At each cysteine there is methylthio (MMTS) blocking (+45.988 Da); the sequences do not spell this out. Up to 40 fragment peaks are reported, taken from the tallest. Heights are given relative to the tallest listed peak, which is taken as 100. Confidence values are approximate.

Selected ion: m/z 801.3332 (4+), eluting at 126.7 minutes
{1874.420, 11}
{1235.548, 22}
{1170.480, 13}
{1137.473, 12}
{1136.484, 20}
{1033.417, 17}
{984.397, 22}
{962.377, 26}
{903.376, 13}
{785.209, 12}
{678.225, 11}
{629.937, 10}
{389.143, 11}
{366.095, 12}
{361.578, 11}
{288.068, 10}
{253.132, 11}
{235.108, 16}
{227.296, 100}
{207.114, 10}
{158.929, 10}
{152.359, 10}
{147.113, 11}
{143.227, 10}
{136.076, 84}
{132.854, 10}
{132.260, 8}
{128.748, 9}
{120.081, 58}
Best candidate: MPFPENSFDAVYAIEATCHAPDAYGCYK, 0.60
Neutral mass: 3201.304 Da
Fragment ions: [(120.081, "F immonium"), (136.076, "Y immonium"), (147.113, "y1"), (207.114, "int. SF-CO"), (235.108, "int. SF"), (962.377, "y8"), (984.397, "y17 2+"), (1033.417, "y9"), (1136.484, "b10"), (1170.480, "y10"), (1235.548, "b11")]

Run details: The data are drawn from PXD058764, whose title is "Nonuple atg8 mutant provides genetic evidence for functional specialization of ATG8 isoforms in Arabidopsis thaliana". This one is from Arabidopsis thaliana. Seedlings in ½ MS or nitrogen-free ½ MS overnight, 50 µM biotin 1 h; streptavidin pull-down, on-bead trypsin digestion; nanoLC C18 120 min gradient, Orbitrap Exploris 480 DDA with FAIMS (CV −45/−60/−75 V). Recorded for this sample: strain: Col-0; material: seedlings, 7-day-old; extract: streptavidin pull-down of biotinylated proteins, on-bead trypsin digest. The protease used was trypsin. Run on Orbitrap Exploris 480, fragmented with HCD.